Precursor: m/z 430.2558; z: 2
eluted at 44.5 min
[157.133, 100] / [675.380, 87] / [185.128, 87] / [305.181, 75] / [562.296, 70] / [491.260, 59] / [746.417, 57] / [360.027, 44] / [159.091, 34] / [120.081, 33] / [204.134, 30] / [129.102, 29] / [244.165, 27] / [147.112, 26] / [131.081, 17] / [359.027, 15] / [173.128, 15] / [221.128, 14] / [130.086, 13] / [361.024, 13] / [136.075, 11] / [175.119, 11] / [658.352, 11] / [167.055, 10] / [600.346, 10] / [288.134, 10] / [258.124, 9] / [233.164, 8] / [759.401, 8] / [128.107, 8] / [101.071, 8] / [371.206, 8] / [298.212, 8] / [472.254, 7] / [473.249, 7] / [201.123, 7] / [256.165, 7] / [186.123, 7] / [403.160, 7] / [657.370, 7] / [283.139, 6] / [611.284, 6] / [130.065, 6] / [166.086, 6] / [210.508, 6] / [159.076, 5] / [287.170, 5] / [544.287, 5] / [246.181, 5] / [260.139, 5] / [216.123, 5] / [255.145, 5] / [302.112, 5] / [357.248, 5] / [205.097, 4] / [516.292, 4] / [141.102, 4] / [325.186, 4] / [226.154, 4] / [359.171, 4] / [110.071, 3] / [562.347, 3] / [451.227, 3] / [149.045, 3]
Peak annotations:
- 129.10: y1-H2O
- 130.09: y1-NH3
- 131.08: int(TG-CO)
- 147.11: y1
- 157.13: a2
- 159.08: int(TG)
- 159.09: imm W
- 185.13: b2
- 186.12: y2-H2O
- 204.13: y2
- 256.17: int(ALA)
- 258.12: int(AW)
- 260.14: int(WT-CO)
- 287.17: y3-H2O
- 288.13: int(WT)
- 298.21: b3
- 305.18: y3
- 359.17: int(AWT)
- 371.21: int(LAW)
- 472.25: int(LAWT)
- 473.25: y4-H2O
- 491.26: y4
- 544.29: y5-H2O
- 562.30: y5
- 657.37: y6-H2O
- 658.35: y6-NH3
- 675.38: y6
- 746.42: y7
Likeliest peptide: LALAWTGK (prob. 99%)
PTMs: none; Chemical formula: C41H66N10O10; Intensity explained: 70%; Backbone bonds with an ion: 7 of 7; From protein: Uncharacterized protein LOC116307005 (LOC116307005, A0A6P8J4T9); Order taken from the database: none

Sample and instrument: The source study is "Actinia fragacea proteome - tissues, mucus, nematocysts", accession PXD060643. Organism of origin: Actinia fragacea. Sample conditions: material: nematocysts; extract: SDT buffer protein extract, trypsin digest. Peptides were produced with trypsin as the protease. The instrument was Q Exactive HF.